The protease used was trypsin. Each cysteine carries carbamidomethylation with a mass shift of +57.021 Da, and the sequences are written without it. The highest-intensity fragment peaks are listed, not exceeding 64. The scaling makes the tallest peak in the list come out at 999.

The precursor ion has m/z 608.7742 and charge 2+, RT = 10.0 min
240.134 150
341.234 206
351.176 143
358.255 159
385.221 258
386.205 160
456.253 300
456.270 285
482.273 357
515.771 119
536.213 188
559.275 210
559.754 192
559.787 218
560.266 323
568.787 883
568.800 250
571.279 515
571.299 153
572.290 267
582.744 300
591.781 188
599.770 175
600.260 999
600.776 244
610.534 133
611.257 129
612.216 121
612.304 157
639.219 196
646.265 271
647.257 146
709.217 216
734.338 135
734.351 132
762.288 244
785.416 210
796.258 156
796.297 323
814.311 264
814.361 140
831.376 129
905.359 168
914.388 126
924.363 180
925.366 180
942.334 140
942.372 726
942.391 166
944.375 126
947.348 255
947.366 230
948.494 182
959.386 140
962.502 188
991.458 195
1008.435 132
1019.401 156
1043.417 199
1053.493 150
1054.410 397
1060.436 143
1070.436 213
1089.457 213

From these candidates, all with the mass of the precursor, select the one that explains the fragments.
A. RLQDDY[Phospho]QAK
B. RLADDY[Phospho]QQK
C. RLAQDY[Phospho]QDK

Answer: B

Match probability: 0.99
Matched peaks:
b3	341.234
y3-H2O	385.221
y3-NH3	386.205
b4	456.253
prec-H3PO4^2	559.787
b5	571.279
prec-H2O^2	599.770
prec-NH3^2	600.260
y4	646.265
b6-H2O	796.297
b6	814.311
b7-H2O	924.363
b7-H2O+i	925.366
b7	942.372
y7	947.348
y8-NH3	1043.417
y8	1060.436
b8	1070.436